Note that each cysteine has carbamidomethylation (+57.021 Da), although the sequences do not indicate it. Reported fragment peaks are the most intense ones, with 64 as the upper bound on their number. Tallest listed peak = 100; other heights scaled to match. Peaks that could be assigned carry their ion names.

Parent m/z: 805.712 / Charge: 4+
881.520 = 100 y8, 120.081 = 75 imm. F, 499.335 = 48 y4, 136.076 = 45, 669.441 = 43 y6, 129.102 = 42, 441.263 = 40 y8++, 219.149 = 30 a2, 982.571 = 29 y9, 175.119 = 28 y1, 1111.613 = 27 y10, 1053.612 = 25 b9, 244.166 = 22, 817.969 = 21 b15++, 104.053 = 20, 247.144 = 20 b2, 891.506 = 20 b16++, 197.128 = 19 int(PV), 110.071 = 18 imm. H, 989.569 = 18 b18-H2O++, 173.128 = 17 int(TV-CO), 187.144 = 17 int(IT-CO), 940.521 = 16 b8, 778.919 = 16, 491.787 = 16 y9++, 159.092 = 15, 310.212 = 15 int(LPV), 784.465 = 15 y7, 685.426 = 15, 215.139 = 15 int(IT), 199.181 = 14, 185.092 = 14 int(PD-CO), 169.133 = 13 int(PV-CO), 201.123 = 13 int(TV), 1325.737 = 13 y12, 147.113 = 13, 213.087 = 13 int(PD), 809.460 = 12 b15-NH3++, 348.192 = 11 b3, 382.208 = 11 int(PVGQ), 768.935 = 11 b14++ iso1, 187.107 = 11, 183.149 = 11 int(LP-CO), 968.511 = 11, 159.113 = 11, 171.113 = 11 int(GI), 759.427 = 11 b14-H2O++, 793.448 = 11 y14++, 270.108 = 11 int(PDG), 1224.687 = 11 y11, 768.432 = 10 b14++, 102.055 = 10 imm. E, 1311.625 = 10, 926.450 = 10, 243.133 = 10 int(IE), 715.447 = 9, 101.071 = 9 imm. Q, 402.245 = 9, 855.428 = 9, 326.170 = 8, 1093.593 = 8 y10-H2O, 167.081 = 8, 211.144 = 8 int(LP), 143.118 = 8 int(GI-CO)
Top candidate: VFTVDHKLLPVGQTVFITIETPDGIPVKR (near certain)
Calculated mass: 3218.8067 Da
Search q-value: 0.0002
Protein match: Complement C3 (C3, Q2UVX4)
Protein positions: 148-176
Taxon: Bos taurus
Neutral mass: 3218.819 Da

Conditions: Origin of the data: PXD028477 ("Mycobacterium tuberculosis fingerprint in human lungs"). The study covers Homo sapiens and Mycobacterium tuberculosis H37Rv. Sample details: material: exhaled breath condensate; extract: total protein, trypsin digest. Proteolytic enzyme: trypsin. Spectrometer: Q Exactive HF-X.